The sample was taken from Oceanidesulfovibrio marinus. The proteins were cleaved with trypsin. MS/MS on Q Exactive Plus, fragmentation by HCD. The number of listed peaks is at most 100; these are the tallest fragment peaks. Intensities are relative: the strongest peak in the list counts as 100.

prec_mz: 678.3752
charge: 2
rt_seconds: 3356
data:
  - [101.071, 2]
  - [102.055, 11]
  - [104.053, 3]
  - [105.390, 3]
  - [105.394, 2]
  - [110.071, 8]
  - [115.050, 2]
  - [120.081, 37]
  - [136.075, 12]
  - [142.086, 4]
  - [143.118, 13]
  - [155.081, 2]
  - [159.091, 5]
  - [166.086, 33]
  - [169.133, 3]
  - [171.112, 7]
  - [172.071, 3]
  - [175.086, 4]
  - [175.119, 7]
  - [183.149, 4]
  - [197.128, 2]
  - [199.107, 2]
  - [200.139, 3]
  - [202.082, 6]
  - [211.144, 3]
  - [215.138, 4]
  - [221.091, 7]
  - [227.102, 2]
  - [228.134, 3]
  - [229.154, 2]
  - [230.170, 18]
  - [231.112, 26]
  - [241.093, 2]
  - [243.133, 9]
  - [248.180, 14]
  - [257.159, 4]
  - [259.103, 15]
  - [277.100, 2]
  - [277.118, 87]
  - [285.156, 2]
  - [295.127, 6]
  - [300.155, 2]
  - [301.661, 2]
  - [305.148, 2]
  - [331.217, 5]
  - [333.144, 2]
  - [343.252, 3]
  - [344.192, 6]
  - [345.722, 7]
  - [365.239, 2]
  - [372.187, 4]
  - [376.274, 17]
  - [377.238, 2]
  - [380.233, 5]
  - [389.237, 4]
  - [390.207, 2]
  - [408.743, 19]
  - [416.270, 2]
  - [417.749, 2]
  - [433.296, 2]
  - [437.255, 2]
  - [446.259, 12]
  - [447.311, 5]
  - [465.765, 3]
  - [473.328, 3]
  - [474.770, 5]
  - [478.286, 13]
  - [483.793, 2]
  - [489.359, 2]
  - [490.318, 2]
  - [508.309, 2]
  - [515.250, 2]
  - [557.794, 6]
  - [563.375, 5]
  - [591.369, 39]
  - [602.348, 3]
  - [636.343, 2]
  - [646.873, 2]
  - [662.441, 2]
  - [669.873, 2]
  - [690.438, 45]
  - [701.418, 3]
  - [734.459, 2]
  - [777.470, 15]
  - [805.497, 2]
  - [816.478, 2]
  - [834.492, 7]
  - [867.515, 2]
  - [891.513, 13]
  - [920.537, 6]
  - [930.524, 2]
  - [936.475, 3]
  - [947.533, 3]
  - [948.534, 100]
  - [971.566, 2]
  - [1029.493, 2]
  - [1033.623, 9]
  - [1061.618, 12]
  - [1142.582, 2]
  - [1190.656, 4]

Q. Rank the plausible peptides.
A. [+229.1629]-TFIVSGGGIEF 99%

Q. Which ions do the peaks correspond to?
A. 102.055 imm. E | 115.050 GG internal | 120.081 imm. F | 143.118 GI-CO internal | 166.086 y1 | 171.112 GI internal | 172.071 GGG internal | 202.082 SGG internal | 215.138 IE-CO internal | 228.134 GGI internal | 230.170 tag ion | 243.133 IE internal | 259.103 SGGG internal | 277.118 y2-H2O | 285.156 GGGI internal | 295.127 y2 | 300.155 GIE internal | 331.217 b1 | 478.286 b2 | 563.375 a3 | 591.369 b3 | 662.441 a4 | 690.438 b4 | 777.470 b5 | 816.478 b6-H2O | 834.492 b6 | 891.513 b7 | 920.537 a8 | 930.524 b8-H2O | 948.534 b8 | 1033.623 a9 | 1061.618 b9 | 1190.656 b10

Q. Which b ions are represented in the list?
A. b1, b2, b3, b4, b5, b6, b7, b8, b9 and b10.

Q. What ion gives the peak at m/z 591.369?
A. m/z 591.369 is assigned as b3, that is, the first 3 residues (TFI), charge 1+.

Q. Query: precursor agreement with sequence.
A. Since the calculated m/z is 678.3741, the error works out to +1.7 ppm.

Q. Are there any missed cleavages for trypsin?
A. No.